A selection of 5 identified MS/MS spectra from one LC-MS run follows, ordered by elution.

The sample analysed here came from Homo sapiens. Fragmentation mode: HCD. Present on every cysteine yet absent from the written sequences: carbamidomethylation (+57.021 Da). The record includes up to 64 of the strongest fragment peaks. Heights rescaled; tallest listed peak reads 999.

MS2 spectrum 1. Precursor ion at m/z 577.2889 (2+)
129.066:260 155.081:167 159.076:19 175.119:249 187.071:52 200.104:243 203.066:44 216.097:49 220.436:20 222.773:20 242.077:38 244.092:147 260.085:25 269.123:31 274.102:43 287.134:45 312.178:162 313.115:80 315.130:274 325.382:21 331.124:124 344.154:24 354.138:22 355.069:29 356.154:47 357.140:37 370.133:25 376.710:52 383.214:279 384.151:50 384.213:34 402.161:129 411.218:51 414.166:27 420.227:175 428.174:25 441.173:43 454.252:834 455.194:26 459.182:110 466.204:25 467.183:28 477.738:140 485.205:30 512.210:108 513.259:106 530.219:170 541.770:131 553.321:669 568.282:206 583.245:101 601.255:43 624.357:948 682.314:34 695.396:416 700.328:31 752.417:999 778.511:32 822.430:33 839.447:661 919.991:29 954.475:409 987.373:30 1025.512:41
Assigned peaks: y(1) +R (175.119), y(2) +H (312.178), y(3) +A (383.214), y(4) +A (454.252), y(5) +V (553.321), y(6) +A (624.357), y(7) +A (695.396), y(8) +G (752.417), y(8) 2+ (376.710), y(9) +S (839.447), y(9) 2+ (420.227), y(10) +D (954.475), y(10) 2+ (477.738), y(11) +A (1025.512), y(11) 2+ (513.259), y(12) 2+ +G (541.770), b(2) +AG (129.066), b(3) +A (200.104), b(4) +D (315.130), b(5) +S (402.161), b(6) +G (459.182), b(7) +A (530.219), b(8) +A (601.255), b(9) +V (700.328), y(9)-H2O 2+ (411.218), b(5)-H2O (384.151), b(6)-H2O (441.173), b(7)-H2O (512.210), b(8)-H2O (583.245), b(9)-H2O (682.314), a(4) (287.134), precursor-H2O 2+ (568.282), int. AD-CO (159.076), int. AD (187.071), int. DS (203.066), int. SGA (216.097), int. DSG-H2O (242.077), int. GAD (244.092), int. DSG (260.085), int. ADS (274.102), int. GADS (331.124)
Suggested sequence: AGADSGAAVAAHR, near certain
Molecular formula: C46H76N18O17; Precursor error: -0.3 ppm

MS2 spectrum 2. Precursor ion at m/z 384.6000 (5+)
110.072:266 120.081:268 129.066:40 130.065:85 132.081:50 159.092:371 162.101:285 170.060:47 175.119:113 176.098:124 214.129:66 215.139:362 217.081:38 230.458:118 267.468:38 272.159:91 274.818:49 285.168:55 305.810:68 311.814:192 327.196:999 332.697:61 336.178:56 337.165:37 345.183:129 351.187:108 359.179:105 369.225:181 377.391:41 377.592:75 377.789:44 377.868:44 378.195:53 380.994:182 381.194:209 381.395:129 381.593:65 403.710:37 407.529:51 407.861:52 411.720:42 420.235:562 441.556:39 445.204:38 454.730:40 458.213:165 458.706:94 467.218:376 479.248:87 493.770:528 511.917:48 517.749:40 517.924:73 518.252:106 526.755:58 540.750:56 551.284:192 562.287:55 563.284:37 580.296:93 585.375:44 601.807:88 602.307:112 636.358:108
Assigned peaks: y(1) +R (175.119), y(3) +PP (369.225), y(6) 2+ +GAR (327.196), y(7) 2+ +W (420.235), y(8) 2+ +F (493.770), y(9) 2+ +D (551.284), y(10) 2+ +T (601.807), b(2) +RG (214.129), b(3) +H (351.187), b(3) 2+ (176.098), b(4) +Q (479.248), b(5) +T (580.296), b(6) 2+ +H (359.179), b(8) 2+ +TD (467.218), b(8) 3+ (311.814), b(9) 2+ +F (540.750), y(6)-NH3 (636.358), y(7)-NH3 2+ (411.720), b(5)-H2O (562.287), b(8)-H2O 2+ (458.213), b(8)-NH3 2+ (458.706), precursor-H2O 5+ (380.994), precursor-NH3 5+ (381.194), int. GA (129.066), int. TD (217.081), int. GAR (285.168), Imm-H (110.072), Imm-F (120.081), Imm-W (159.092), precursor-NH3 5+ isotope (381.395), precursor-NH3 5+ 2nd isotope (381.593), y(10) 2+ isotope (602.307)
Suggested sequence: RGHQTHTDFWGARPPR, very likely
Molecular formula: C84H123N31O22; Precursor error: +9.2 ppm

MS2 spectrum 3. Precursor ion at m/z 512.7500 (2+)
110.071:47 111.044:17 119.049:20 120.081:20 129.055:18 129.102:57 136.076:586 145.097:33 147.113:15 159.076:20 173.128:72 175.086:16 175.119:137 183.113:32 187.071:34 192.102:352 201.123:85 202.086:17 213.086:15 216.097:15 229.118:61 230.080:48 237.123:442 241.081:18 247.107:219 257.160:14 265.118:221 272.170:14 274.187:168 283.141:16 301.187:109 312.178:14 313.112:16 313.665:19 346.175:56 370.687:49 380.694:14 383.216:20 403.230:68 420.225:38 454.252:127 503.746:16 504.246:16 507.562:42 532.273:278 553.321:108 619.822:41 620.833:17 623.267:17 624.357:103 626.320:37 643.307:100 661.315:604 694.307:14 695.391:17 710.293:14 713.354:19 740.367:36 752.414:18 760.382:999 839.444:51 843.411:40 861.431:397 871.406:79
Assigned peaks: y(1) +R (175.119), y(2) +V (274.187), y(3) +E (403.230), y(4) +E (532.273), y(5) +E (661.315), y(6) +V (760.382), y(6) 2+ (380.694), y(7) +T (861.431), b(2) +YT (265.118), y(2)-NH3 (257.160), y(5)-H2O (643.307), b(2)-H2O (247.107), b(3)-H2O (346.175), a(2) (237.123), precursor-H2O 2+ (503.746), int. TV-CO (173.128), int. TV-H2O (183.113), int. TV (201.123), int. VE (229.118), Imm-Y (136.076), precursor-H2O 2+ isotope (504.246)
Suggested sequence: YTVEEEVR, near certain
Molecular formula: C44H69N11O17; Precursor error: -1.8 ppm
Likely co-fragmented peptide: ADSGAAVAAHR (2+), giving b(2) (187.071), y(2) (312.178), y(3) (383.216), y(4) (454.252), y(5) (553.321), y(6) (624.357), y(7) (695.391), y(8) (752.414), y(9) (839.444)

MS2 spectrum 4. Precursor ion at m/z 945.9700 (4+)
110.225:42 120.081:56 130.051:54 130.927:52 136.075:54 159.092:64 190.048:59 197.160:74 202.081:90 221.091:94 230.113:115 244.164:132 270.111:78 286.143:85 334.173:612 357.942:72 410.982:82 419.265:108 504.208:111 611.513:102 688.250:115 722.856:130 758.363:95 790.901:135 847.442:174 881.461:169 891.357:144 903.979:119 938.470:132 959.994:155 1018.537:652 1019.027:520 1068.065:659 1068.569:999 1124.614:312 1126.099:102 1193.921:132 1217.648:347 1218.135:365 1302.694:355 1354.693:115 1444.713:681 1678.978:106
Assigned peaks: y(8) (881.461), y(15) 2+ (790.901), y(16) 2+ +L (847.442), y(17) 2+ +L (903.979), y(19) 2+ +TQ (1018.537), y(20) 2+ +V (1068.065), y(21) 2+ +I (1124.614), y(23) 2+ +DA (1217.648), y(25) 2+ +GL (1302.694), y(34) 3+ (1193.921), b(2) +SN (202.081), b(8) (891.357), b(7)-NH3 (688.250), int. PGDYA (504.208), Imm-Y (136.075), Imm-W (159.092), y(20) 2+ isotope (1068.569)
Suggested sequence: SNPGDYAWGQTGLDAIVTQLLGQLENTGPPPADKEK, very likely
Molecular formula: C166H258N44O57; Precursor error: -3.5 ppm

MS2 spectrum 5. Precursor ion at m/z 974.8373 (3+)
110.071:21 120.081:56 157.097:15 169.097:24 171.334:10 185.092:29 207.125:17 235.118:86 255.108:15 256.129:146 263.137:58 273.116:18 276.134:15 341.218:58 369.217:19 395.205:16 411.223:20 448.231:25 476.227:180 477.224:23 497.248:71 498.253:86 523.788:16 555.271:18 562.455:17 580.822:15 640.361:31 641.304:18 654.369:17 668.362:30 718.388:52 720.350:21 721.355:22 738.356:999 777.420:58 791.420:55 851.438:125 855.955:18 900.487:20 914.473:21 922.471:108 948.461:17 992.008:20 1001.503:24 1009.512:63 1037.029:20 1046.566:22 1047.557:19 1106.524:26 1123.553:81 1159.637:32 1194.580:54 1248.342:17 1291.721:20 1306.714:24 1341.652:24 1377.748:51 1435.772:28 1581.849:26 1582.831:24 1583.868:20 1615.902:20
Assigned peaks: y(2) +PF (263.137), y(4) +PH (497.248), y(6) +GS (641.304), y(7) +P (738.356), y(8) +I (851.438), y(9) +A (922.471), y(10) +S (1009.512), y(11) +N (1123.553), y(12) +A (1194.580), y(13) +F (1341.652), b(2) +SP (185.092), b(3) +A (256.129), b(4) +I (369.217), b(5) +E (498.253), b(6) +G (555.271), b(7) +I (668.362), b(10) +LQH (1046.566), b(10) 2+ (523.788), b(11) +I (1159.637), b(12) +F (1306.714), b(13) +A (1377.748), b(15) +GF (1581.849), b(15) 2+ (791.420), b(17) 2+ +FA (900.487), y(7)-H2O (720.350), y(11)-NH3 (1106.524), b(16)-H2O 2+ (855.955), b(19)-H2O 2+ (992.008), a(2) (157.097), a(4) (341.218), a(7) (640.361), int. PA (169.097), int. PH-CO (207.125), int. PH (235.118), int. ANS-H2O (255.108), int. ANS (273.116), int. FAG (276.134), int. PAIE (411.223), int. PGSPH (476.227), Imm-H (110.071), Imm-F (120.081)
Suggested sequence: SPAIEGILQHIFAGFFANSAIPGSPHPF, near certain
Molecular formula: C139H200N34O36; Precursor error: +1.2 ppm